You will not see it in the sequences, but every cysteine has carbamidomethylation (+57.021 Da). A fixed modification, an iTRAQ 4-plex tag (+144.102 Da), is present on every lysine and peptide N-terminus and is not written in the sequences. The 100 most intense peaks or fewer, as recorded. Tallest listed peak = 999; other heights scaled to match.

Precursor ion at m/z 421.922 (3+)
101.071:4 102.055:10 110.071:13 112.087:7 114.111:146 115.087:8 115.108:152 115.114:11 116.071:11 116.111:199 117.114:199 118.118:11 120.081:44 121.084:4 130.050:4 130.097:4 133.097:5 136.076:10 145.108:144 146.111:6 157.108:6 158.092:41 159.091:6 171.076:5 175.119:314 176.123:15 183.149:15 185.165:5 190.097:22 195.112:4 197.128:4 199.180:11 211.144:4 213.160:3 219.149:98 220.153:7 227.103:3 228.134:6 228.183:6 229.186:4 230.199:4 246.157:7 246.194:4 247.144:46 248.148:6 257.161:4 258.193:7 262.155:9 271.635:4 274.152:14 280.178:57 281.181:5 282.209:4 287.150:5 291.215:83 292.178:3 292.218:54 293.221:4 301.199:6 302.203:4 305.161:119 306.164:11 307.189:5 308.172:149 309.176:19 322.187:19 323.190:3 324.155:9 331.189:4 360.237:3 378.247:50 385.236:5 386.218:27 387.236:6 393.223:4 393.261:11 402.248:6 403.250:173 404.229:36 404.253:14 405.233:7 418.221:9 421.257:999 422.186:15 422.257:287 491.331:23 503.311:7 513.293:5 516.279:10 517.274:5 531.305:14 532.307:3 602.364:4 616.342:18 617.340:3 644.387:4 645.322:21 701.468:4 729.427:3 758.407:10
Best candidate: WSLLELSK (90%)
Modifications: only the fixed ones | Molecular formula: C54[13C]6H98N12[15N]2O15 | Theoretical neutral mass: 1262.7478 Da | Cleavages seen: 7 of 7 | Protein: Dynein axonemal heavy chain 2 (Dnah2, P0C6F1) | Protein's organism: Mus musculus | Stretches of unproven order: none
Fragment matches: 102.06 immonium E, 114.11 reporter, 115.11 reporter, 115.11 reporter, 116.11 reporter, 117.11 reporter, 118.12 reporter M+1, 145.11 whole tag, 146.11 whole tag M+1, 159.09 immonium W, 291.22 y1, 331.19 b1, 360.24 y2-H2O, 378.25 y2, 418.22 b2, 491.33 y3, 503.31 a3, 513.29 b3-H2O, 531.31 b3, 532.31 b3 M+1, 602.36 y4-H2O, 644.39 b4

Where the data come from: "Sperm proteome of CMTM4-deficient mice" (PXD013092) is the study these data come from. organism=Mus musculus. Experimental condition: material: sperm; itraq mix: Cmtm4 knockout and wild type. Digestion: trypsin. The mass spectrometer used for acquisition was Q Exactive.